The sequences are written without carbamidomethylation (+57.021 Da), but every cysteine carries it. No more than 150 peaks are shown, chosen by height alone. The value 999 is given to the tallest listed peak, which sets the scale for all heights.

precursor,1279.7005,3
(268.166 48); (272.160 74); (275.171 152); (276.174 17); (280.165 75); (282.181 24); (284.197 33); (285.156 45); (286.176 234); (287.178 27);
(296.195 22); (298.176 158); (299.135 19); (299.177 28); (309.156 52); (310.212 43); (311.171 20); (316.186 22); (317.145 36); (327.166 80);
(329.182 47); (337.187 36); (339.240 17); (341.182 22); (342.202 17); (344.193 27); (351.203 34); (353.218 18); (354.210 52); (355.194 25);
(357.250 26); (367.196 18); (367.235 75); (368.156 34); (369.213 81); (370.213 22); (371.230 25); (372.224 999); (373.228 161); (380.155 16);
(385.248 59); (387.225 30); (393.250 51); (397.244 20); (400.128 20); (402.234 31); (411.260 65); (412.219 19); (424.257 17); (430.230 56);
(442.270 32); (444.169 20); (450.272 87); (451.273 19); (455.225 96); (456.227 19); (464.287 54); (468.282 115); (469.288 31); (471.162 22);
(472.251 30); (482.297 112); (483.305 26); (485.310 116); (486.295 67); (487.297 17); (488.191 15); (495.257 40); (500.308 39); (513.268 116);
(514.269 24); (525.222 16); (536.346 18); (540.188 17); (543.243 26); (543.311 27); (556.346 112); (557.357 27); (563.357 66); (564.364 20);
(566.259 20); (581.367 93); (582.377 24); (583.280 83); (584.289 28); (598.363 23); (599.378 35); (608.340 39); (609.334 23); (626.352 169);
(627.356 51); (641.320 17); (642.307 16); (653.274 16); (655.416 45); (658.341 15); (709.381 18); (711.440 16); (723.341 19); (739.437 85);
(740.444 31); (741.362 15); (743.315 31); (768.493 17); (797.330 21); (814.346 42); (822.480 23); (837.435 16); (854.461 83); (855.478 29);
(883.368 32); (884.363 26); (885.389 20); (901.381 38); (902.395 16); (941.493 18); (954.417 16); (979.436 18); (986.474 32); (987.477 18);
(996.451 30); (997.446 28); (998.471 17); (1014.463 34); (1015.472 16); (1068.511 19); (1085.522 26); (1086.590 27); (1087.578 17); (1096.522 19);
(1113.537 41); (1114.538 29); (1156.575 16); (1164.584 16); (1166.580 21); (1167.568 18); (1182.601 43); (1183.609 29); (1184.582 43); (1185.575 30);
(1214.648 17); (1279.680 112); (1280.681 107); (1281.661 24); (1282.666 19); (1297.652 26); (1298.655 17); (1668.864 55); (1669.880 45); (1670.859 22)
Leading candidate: TIAVTLPVTSQLIDSTGTVISAPTQQQCASLVALPAGK
How sure: 0.90
Modified residues: only the fixed ones | Chemical formula: C167H286N44O56S | Theoretical neutral mass: 3836.0605 Da | Precursor mass error: +5.0 ppm | Cleavages seen: 13 of 37 | Order taken from the database: T1-A3, P7-A22, P23-Q26, C28-S30, A36-K38
Peaks accounted for: 268.166 (b3-18), 272.160 (AVT internal), 275.171 (y3), 276.174 (y3 M+1), 280.165 (PVT-18 internal), 282.181 (ALP internal), 284.197 (IAV internal), 286.176 (b3), 287.178 (b3 M+1), 298.176 (PVT internal), 299.135 (TSQ-18 internal), 299.177 (PVT internal M+1), 309.156 (PTQ-18 internal), 310.212 (LPV internal), 311.171 (SQL-18 internal), 317.145 (TSQ internal), 327.166 (PTQ internal), 329.182 (SQL internal), 342.202 (LID internal), 353.218 (ALPA internal), 355.194 (y4-17), 357.250 (a4), 367.235 (b4-18), 369.213 (ISAP internal), 370.213 (ISAP internal M+1), 371.230 (GTVI internal), 372.224 (y4), 373.228 (y4 M+1), 385.248 (b4), 411.260 (VTLP internal), 430.230 (TSQL internal), 442.270 (SQLI internal), 455.225 (PTQQ internal), 456.227 (PTQQ internal M+1), 468.282 (b5-18), 469.288 (b5-18 M+1), 485.310 (y5), 486.295 (b5), 487.297 (b5 M+1), 488.191 (QQCA internal), 513.268 (PVTSQ internal), 514.269 (PVTSQ internal M+1), 556.346 (y6), 581.367 (b6-18), 583.280 (PTQQQ internal), 584.289 (PTQQQ internal M+1), 599.378 (b6), 626.352 (PVTSQL internal), 627.356 (PVTSQL internal M+1), 655.416 (y7), 743.315 (PTQQQC internal), 768.493 (y8), 1086.590 (y11), 1214.648 (y12), 1668.864 (y16), 1669.880 (y16 M+1)

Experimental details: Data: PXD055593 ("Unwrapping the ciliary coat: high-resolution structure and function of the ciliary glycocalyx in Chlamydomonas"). The sample was sourced from Chlamydomonas reinhardtii. The sample: strain: M32; genotype: wild type; material: isolated cilia. Protein digestion was performed with trypsin. The spectra come from Q Exactive HF, and fragmentation was by HCD.